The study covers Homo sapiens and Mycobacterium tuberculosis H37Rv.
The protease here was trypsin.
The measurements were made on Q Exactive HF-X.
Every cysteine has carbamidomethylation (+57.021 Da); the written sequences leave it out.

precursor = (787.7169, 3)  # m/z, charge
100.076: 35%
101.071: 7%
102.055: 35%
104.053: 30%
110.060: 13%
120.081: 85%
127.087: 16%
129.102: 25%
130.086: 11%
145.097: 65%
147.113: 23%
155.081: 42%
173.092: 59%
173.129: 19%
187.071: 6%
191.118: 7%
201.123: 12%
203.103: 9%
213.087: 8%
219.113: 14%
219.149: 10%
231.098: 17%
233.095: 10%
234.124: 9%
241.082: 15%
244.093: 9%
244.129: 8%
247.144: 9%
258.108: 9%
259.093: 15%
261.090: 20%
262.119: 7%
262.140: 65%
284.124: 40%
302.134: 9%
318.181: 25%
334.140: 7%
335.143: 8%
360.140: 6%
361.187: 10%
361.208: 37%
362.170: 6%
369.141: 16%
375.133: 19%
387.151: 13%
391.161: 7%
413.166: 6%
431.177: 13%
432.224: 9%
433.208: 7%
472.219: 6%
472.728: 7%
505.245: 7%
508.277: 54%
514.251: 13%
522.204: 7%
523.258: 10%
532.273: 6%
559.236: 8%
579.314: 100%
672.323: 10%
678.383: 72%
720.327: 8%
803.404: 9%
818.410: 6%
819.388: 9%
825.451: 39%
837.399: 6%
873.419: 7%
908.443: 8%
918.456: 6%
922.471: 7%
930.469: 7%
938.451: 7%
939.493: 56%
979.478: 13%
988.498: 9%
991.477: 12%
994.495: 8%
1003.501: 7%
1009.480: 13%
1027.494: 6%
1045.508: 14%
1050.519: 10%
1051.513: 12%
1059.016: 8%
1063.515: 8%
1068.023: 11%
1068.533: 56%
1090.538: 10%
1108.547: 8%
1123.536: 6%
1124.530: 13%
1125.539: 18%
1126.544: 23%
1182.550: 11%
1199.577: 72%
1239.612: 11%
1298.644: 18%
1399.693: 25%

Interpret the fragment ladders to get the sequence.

At charge 3+, a precursor m/z of 787.7169 gives a neutral mass of 2360.129 Da.

y series, read from the C-terminus, beginning at water plus a proton (19.018):
y1 147.113: +128.095 = K
y2 262.140: +115.027 = D
y3 361.208: +99.068 = V
y4 508.277: +147.069 = F
y5 579.314: +71.037 = A
y6 678.383: +99.069 = V
y7 825.451: +147.068 = F
y8 939.493: +114.042 = N
y9 1068.533: +129.040 = E
y10 1199.577: +131.044 = M
y11 1298.644: +99.067 = V
y12 1399.693: +101.049 = T
From the last y ion to the intact peptide (MH+): 961.44 = a gap of unknown composition

b ions in order from the N-terminus, measured from a proton (1.007):
b2 173.092: +172.085 = tentatively A + T, order unknown
b3 302.134: +129.042 = E
b4 431.177: +129.043 = E
b5 559.236: +128.059 = Q
b6 672.323: +113.087 = L/I
b ion 1063.515: +391.192 = a gap of unknown composition

The complement of y 1399.693 lies 290.13 from b 672.323: K(+162.05)

What the steps support is [gap 172.085]EEQLK[Hex]TVMENFVAFVDK; they leave the rest open. L is written for L/I.

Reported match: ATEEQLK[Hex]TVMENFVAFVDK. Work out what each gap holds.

AT weighs 172.085, for the gap of 172.085.
The peptide's calculated mass is 2360.146 Da.

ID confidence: 0.90
Fragment annotation: 101.071 Q immonium; 102.055 E immonium; 104.053 M immonium; 120.081 F immonium; 129.102 y1-H2O; 130.086 y1-NH3; 145.097 a2; 147.113 y1; 155.081 b2-H2O; 173.092 b2; 173.129 internal TV-CO; 191.118 internal AF-CO; 201.123 internal TV; 203.103 internal TE-CO; 213.087 internal TE-H2O; 219.113 internal AF; 219.149 internal FV-CO; 231.098 internal TE; 233.095 internal ME-CO; 234.124 internal NF-CO; 241.082 internal EE-H2O; 244.093 internal EN; 244.129 y2-H2O; 247.144 internal FV; 258.108 internal EQ; 259.093 internal EE; 261.090 internal ME; 262.119 internal NF; 262.140 y2; 284.124 b3-H2O; 302.134 b3; 318.181 internal FVA; 360.140 internal TEE; 361.187 internal NFV; 361.208 y3; 362.170 internal FVD; 369.141 internal EEQ-H2O; 375.133 internal MEN; 387.151 internal EEQ; 391.161 internal ENF; 413.166 b4-H2O; 431.177 b4; 432.224 internal NFVA; 433.208 internal AFVD; 472.728 b7-H2O 2+; 508.277 y4; 522.204 internal MENF; 523.258 b8-H2O 2+; 559.236 b5; 579.314 y5; 672.323 b6; 678.383 y6; 825.451 y7; 922.471 y8-NH3; 939.493 y8; 1045.508 b8-H2O; 1050.519 b17 2+; 1051.513 y9-NH3; 1063.515 b8; 1068.533 y9; 1182.550 y10-NH3; 1199.577 y10; 1298.644 y11; 1399.693 y12